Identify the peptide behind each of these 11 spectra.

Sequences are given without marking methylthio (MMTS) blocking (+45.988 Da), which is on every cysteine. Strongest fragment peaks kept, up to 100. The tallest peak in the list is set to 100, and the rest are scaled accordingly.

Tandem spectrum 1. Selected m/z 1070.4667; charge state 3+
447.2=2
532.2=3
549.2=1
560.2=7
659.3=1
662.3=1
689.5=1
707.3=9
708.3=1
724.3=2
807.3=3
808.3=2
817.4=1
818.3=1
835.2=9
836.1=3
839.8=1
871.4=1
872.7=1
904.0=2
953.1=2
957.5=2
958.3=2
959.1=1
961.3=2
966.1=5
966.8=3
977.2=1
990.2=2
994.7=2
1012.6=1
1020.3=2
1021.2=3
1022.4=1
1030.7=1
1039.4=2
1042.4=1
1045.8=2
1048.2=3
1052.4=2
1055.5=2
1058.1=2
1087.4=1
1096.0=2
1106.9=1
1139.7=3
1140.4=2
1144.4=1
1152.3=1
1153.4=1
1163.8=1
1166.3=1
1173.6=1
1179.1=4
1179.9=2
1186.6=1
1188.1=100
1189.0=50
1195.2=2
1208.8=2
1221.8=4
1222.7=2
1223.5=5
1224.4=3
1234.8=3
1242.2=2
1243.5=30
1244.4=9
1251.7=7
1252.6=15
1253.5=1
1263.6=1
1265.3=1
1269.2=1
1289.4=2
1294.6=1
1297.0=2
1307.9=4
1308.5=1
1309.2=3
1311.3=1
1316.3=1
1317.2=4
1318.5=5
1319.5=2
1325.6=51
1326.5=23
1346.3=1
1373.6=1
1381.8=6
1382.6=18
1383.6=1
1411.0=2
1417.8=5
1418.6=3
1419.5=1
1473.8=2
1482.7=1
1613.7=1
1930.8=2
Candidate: CPEALFQPSFLGMEACGIHETTYNSIMK - very high
Calculated monoisotopic mass: 3208.3870 Da
Bonds covered: 8 of 27
Order not fixed by the main ion series: C1-E3, A4-L5, S9-L11, G12-I18, H19-E20, T21-K28
Ion assignments:
y8: 957.5
y10: 1223.5
y17(2+): 966.1
y20(2+): 1139.7
y21(2+): 1188.1
y23(2+): 1325.6
y25(2+): 1417.8
b5: 560.2
b6: 707.3
b7: 835.2
y21-18(2+): 1179.1
a5: 532.2
y22-18(2+) or y22-17(2+): 1243.5
b6 iso1: 708.3
b7 iso1: 836.1
y10 iso1: 1224.4

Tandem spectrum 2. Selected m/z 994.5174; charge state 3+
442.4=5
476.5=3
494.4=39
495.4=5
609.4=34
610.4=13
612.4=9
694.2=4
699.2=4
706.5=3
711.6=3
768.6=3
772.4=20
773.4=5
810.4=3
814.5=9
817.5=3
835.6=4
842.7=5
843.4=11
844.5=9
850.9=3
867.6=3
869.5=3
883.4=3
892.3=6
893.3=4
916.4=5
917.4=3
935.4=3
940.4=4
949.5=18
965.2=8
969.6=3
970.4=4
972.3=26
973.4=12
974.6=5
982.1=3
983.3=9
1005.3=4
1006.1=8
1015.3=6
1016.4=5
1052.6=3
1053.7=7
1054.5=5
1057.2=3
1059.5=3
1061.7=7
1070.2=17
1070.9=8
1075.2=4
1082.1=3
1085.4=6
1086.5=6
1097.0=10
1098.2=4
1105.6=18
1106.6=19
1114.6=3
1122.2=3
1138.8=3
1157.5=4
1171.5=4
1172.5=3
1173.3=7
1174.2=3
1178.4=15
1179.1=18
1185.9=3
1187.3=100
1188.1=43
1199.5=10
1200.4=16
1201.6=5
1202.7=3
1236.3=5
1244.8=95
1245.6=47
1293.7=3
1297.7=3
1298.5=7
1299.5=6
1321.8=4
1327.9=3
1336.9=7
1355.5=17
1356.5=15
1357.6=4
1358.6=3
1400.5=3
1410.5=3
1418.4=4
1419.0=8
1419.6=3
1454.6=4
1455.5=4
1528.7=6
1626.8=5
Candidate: KVIISAPSADAPMFVVGVNLEAYDPSYK - very high
Calculated monoisotopic mass: 2980.5256 Da
Bonds covered: 16 of 27
Order not fixed by the main ion series: K1-A6, P7-A9, D10-A11, F14-V15, P25-S26, Y27-K28
Ion assignments:
y4: 494.4
y5: 609.4
y6: 772.4
y7: 843.4
y8: 972.3
y9: 1085.4
y10: 1199.5
y11: 1298.5
y12: 1355.5
y13: 1454.6
y15(2+): 850.9
y16(2+): 916.4
b6: 612.4
b9: 867.6
b11: 1053.7
b16: 1626.8
b19(2+): 949.5
b21(2+): 1070.2
b22(2+): 1105.6
b23(2+): 1187.3
b24(2+): 1244.8
b26(2+): 1336.9
b23-18(2+): 1178.4
b22-18(2+) or b22-17(2+): 1097.0
y4 iso1: 495.4
y5 iso1: 610.4
y6 iso1: 773.4
y8 iso1: 973.4
b11 iso1: 1054.5
y11 iso1: 1299.5
y12 iso1: 1356.5
y13 iso1: 1455.5

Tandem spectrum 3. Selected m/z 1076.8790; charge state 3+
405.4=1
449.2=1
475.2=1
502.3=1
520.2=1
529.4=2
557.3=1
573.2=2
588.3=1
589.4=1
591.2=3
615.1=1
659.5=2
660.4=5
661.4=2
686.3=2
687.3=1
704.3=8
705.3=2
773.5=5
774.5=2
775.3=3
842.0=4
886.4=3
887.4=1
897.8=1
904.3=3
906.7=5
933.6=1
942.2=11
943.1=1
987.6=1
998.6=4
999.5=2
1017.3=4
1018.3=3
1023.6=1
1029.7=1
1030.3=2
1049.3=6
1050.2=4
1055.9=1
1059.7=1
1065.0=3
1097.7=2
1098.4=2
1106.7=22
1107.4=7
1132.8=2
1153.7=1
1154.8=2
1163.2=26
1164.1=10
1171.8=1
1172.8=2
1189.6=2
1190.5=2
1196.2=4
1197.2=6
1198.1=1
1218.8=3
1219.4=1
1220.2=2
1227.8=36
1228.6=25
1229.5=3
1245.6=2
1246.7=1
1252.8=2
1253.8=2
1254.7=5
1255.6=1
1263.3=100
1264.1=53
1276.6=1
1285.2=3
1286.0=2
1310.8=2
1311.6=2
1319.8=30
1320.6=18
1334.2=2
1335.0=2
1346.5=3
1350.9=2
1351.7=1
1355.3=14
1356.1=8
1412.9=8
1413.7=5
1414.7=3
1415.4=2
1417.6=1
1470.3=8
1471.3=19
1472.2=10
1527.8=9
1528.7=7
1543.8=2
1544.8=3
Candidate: AAFDDAIAELDTLAEDSYKDSTLIMQLLR - high
Calculated monoisotopic mass: 3227.5908 Da
Bonds covered: 19 of 28
Order not fixed by the main ion series: A1-F3, D16-Y18, K19-L23, Q26-L27
Ion assignments:
y5: 660.4
y6: 773.5
y11(2+): 659.5
y14(2+): 842.0
y15(2+): 906.7
y16(2+): 942.2
y17(2+): 998.6
y18(2+): 1049.3
y19(2+): 1106.7
y21(2+): 1227.8
y22(2+): 1263.3
y23(2+): 1319.8
y24(2+): 1355.3
y25(2+): 1412.9
y26(2+): 1470.3
b6: 591.2
b7: 704.3
b8: 775.3
b9: 904.3
b10: 1017.3
b24(2+): 1285.2
b25(2+): 1350.9
b27(2+): 1471.3
b28(2+): 1527.8
b7-18: 686.3
y20(2+) or b22-18(2+): 1163.2
y5 iso1: 661.4
b7-18 iso1: 687.3
b7 iso1: 705.3
y6 iso1: 774.5
b10 iso1: 1018.3

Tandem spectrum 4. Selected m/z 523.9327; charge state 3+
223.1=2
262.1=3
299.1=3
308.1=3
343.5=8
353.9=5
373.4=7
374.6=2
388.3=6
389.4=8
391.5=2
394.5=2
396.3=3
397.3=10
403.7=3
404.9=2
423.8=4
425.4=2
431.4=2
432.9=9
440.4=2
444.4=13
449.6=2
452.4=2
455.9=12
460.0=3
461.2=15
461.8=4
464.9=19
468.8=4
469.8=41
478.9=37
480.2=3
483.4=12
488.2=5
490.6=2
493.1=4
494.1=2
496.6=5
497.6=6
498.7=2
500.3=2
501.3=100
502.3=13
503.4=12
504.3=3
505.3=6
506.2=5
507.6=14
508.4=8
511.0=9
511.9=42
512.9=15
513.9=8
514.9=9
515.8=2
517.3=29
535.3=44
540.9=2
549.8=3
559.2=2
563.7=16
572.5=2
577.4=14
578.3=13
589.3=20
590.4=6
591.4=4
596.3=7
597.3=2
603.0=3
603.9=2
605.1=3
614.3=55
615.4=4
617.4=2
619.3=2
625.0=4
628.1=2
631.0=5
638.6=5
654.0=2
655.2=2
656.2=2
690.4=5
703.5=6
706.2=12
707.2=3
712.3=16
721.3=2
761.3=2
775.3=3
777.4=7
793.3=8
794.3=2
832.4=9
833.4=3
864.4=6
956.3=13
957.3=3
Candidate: M(+15.99)KETAESYLGTPVK - very high
Calculated monoisotopic mass: 1568.7756 Da
Bonds covered: 6 of 13
Order not fixed by the main ion series: M1-A5, T11-K14
Ion assignments:
y4: 444.4
y5: 501.3
y6: 614.3
y7: 777.4
y7(2+): 389.4
y8: 864.4
y8(2+): 432.9
b5: 577.4
b6: 706.2
b7: 793.3
b7(2+): 397.3
b8: 956.3
b8(2+): 478.9
b9(2+): 535.3
b10(2+): 563.7
b8-18(2+): 469.8
b13(2+) or y13(2+): 712.3
y5 iso1: 502.3
y6 iso1: 615.4
b6 iso1: 707.2
b7 iso1: 794.3
b8 iso1: 957.3

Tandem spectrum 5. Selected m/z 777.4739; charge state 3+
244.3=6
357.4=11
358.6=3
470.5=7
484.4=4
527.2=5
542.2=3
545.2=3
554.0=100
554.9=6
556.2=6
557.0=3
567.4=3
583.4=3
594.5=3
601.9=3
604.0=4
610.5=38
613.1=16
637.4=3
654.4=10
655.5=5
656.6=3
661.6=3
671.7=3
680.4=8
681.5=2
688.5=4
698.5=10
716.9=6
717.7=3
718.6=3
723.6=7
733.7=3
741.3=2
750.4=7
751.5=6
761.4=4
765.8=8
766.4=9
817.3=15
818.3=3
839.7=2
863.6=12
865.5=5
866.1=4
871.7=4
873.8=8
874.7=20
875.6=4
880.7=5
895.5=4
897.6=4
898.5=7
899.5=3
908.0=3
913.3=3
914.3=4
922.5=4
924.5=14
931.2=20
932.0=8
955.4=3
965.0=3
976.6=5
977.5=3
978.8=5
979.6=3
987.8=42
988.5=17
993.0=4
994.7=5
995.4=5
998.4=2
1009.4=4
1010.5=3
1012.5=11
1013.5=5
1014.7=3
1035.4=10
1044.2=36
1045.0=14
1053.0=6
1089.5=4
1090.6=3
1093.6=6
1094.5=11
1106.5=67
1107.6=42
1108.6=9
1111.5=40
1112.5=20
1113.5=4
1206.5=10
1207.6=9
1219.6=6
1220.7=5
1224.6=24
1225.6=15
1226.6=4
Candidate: LLTGVTIAEGGVLPNIQAILLPK - very high
Calculated monoisotopic mass: 2329.3985 Da
Bonds covered: 14 of 22
Order not fixed by the main ion series: L1-V5, T6-I7, A8-E9, I16-Q17, P22-K23
Ion assignments:
y3: 357.4
y5: 583.4
y6: 654.4
y8: 895.5
y9: 1009.4
y10: 1106.5
y10(2+): 554.0
y11: 1219.6
y11(2+): 610.5
y13(2+): 688.5
y14(2+): 716.9
y16(2+): 817.3
y18(2+): 924.5
b7: 698.5
b9: 898.5
b10: 955.4
b11: 1012.5
b12: 1111.5
b13: 1224.6
b13(2+): 613.1
b18(2+): 874.7
b19(2+): 931.2
b20(2+): 987.8
b21(2+): 1044.2
b7-18: 680.4
b13-18: 1206.5
y3 iso1: 358.6
y6 iso1: 655.5
b7-18 iso1: 681.5
b9 iso1: 899.5
y9 iso1: 1010.5
b11 iso1: 1013.5
y10 iso1: 1107.6
b12 iso1: 1112.5
b13-18 iso1: 1207.6
y11 iso1: 1220.7
b13 iso1: 1225.6

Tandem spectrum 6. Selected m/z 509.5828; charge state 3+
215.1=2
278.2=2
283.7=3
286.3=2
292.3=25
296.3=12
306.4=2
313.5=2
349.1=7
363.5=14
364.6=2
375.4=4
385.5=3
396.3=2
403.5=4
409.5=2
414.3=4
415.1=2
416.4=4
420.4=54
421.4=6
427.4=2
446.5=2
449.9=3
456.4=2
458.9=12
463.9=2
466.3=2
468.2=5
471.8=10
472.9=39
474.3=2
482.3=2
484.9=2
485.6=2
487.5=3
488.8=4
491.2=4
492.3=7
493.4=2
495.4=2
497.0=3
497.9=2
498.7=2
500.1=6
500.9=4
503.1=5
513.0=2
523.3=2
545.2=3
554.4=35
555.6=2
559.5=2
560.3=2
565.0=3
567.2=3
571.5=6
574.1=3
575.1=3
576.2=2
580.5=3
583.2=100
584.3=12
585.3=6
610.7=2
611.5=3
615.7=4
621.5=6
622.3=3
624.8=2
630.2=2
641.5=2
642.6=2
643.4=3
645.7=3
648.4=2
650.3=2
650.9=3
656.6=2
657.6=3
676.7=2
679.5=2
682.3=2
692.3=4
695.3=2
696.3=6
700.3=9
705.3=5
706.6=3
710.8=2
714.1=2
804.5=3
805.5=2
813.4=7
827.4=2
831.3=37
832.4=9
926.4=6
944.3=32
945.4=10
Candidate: VGEVTVDMIYGGMR - very high
Calculated monoisotopic mass: 1525.7269 Da
Bonds covered: 5 of 13
Order not fixed by the main ion series: V1-V6, G11-R14
Ion assignments:
y4: 420.4
y5: 583.2
y5(2+): 292.3
y6: 696.3
y8(2+): 471.8
b7: 700.3
b8: 831.3
b9: 944.3
b9(2+): 472.9
b10(2+): 554.4
y4 iso1: 421.4
y5 iso1: 584.3
b8 iso1: 832.4
b9 iso1: 945.4

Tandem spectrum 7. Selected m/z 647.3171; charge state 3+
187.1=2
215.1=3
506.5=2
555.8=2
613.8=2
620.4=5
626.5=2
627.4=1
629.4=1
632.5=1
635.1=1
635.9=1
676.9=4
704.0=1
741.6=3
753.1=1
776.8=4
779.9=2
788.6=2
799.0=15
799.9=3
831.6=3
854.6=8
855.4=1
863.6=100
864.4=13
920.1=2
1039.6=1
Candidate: TLEDELEVIEGM(+15.99)KFDR - very high
Calculated monoisotopic mass: 1938.9245 Da
Bonds covered: 5 of 15
Order not fixed by the main ion series: T1-L2, E7-R16
Ion assignments:
y10(2+): 620.4
y11(2+): 676.9
y12(2+): 741.6
y13(2+): 799.0
y14(2+): 863.6
b2: 215.1
y14-18(2+): 854.6

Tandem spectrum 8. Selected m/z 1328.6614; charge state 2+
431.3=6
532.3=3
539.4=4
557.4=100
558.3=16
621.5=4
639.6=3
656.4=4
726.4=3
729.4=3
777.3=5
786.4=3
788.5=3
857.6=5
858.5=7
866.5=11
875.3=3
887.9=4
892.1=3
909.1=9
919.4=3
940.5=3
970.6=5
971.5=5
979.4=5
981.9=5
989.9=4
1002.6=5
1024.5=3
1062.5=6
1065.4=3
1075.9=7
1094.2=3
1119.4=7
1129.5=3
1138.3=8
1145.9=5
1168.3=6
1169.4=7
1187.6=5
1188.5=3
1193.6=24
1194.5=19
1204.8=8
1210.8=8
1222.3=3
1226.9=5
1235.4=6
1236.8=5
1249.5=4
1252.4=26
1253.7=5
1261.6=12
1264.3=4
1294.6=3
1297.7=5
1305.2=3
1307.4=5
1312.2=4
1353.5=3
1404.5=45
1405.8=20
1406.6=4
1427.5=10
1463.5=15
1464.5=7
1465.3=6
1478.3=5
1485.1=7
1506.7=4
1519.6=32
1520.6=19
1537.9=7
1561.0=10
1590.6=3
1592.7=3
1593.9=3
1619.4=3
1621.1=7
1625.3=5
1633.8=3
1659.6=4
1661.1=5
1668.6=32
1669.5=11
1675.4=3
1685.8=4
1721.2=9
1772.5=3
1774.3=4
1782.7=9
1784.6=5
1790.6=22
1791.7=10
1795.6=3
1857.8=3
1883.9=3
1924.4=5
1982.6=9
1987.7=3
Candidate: VLLSICSLLCDPNPDDPLVPEIAK - very high
Calculated monoisotopic mass: 2655.3032 Da
Bonds covered: 9 of 23
Order not fixed by the main ion series: V1-L8, P14-D16, P17-L18, P20-K24
Ion assignments:
y5: 557.4
y6: 656.4
y8: 866.5
y11: 1193.6
y12: 1307.4
y13: 1404.5
y14: 1519.6
y15: 1668.6
b8: 875.3
b11: 1252.4
b13: 1463.5
b16: 1790.6
b10-18: 1119.4
b18-18: 1982.6
y5 iso1: 558.3
y11 iso1: 1194.5
b13 iso1: 1464.5
y14 iso1: 1520.6
y15 iso1: 1669.5
b16 iso1: 1791.7

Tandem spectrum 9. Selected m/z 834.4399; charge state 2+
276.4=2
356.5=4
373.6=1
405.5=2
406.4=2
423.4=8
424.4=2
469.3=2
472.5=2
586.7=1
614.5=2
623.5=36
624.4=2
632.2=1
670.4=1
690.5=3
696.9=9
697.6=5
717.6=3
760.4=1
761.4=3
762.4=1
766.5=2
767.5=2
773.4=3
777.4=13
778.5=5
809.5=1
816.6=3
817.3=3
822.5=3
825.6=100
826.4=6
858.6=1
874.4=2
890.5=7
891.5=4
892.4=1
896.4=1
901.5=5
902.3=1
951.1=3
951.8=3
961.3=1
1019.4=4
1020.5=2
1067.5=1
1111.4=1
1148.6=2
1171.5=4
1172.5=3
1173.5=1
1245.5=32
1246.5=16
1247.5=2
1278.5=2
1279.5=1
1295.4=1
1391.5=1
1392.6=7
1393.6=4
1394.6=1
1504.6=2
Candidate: QFFPEEISSMVLIK - very high
Calculated monoisotopic mass: 1666.8640 Da
Bonds covered: 6 of 13
Order not fixed by the main ion series: Q1-F2, P4-E5, S9-K14
Ion assignments:
y6: 690.5
y7: 777.4
y8: 890.5
y9: 1019.4
y11: 1245.5
y11(2+): 623.5
y12: 1392.6
y12(2+): 696.9
b3: 423.4
y11-18(2+): 614.5
b6-17: 761.4
b11-17: 1278.5
prec-18(2+): 825.6
b3 iso1: 424.4
b6-17 iso1: 762.4
y9 iso1: 1020.5
y11 iso1: 1246.5
b11-17 iso1: 1279.5
y12 iso1: 1393.6

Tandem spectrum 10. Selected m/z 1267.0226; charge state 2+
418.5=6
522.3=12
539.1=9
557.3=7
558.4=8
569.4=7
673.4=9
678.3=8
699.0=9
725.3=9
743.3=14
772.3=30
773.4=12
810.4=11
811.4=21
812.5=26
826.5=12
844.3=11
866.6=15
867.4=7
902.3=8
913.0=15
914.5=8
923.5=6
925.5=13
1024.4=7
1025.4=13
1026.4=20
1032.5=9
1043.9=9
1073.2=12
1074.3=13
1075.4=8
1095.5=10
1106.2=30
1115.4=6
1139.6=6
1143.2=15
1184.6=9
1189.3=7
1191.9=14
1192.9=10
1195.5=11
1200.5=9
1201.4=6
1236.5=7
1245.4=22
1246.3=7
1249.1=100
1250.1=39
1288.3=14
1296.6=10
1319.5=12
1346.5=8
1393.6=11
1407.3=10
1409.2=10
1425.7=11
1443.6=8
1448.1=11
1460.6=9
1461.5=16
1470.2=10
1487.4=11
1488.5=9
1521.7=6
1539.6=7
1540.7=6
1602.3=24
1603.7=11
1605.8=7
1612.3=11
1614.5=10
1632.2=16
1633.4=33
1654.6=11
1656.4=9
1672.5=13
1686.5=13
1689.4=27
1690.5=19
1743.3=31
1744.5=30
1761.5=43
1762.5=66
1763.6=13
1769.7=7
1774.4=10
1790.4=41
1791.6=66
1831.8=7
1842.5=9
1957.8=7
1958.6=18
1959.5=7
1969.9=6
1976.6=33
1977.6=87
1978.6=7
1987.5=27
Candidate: DNLTLWTSDNQGDGDEPQNQGDN - high
Calculated monoisotopic mass: 2532.0273 Da
Bonds covered: 8 of 22
Order not fixed by the main ion series: D1-L5, N10-Q11, G12-D13, G14-E16, P17-N23
Ion assignments:
y7: 772.3
y10: 1073.2
y12: 1245.4
y14: 1487.4
y15: 1602.3
y16: 1689.4
y17: 1790.4
y18: 1976.6
b5: 557.3
b6: 743.3
b7: 844.3
b11: 1288.3
b13: 1460.6
b16: 1761.5
b5-18: 539.1
b6-18: 725.3
b10-17: 1143.2
b13-17: 1443.6
b15-18: 1614.5
y18-18 or a18: 1958.6
y7 iso1: 773.4
y12 iso1: 1246.3
y14 iso1: 1488.5
y16 iso1: 1690.5

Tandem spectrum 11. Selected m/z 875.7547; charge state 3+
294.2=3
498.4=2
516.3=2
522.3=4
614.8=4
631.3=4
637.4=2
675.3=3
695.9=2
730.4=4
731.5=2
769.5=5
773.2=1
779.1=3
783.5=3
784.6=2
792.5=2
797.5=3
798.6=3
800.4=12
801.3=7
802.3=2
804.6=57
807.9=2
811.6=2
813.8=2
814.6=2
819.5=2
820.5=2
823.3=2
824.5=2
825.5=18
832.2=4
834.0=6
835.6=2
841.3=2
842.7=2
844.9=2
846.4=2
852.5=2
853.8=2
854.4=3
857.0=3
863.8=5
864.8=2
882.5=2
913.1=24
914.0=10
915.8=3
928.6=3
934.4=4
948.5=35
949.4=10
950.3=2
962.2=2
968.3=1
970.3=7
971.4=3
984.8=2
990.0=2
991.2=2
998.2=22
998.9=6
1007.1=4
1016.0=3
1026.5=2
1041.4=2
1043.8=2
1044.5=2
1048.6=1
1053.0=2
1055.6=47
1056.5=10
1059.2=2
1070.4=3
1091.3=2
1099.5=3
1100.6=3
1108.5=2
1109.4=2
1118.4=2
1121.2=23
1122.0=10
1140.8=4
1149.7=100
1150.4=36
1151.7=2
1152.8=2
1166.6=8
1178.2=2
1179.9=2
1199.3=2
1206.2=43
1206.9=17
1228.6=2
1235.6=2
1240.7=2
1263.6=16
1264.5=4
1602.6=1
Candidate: VDIGMDVAASEFYKEGLYDLDFK - very high
Calculated monoisotopic mass: 2624.2356 Da
Bonds covered: 18 of 22
Order not fixed by the main ion series: A9-S10, Y13-K14, L20-D21, F22-K23
Ion assignments:
y2: 294.2
y4: 522.3
y5: 637.4
y6: 800.4
y8: 970.3
y9: 1099.5
y11(2+): 695.9
y12(2+): 769.5
y13(2+): 834.0
y15(2+): 913.1
y16(2+): 948.5
y17(2+): 998.2
y18(2+): 1055.6
y19(2+): 1121.2
y20(2+): 1149.7
y21(2+): 1206.2
y21(3+): 804.6
y22(2+): 1263.6
b5: 516.3
b6: 631.3
b7: 730.4
b16(2+): 857.0
b21(2+): 1166.6
b11-18: 1070.4
b7 iso1: 731.5
y8 iso1: 971.4
y9 iso1: 1100.6

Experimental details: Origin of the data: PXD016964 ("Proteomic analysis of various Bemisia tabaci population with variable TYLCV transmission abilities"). Sample source (organism): Bemisia tabaci. Sample details: material: whole adult insects; medium: cotton seedlings. Digestion protease: trypsin. Instrument | LTQ Orbitrap Velos. Fragment masses are of low resolution, good to about 0.5 m/z.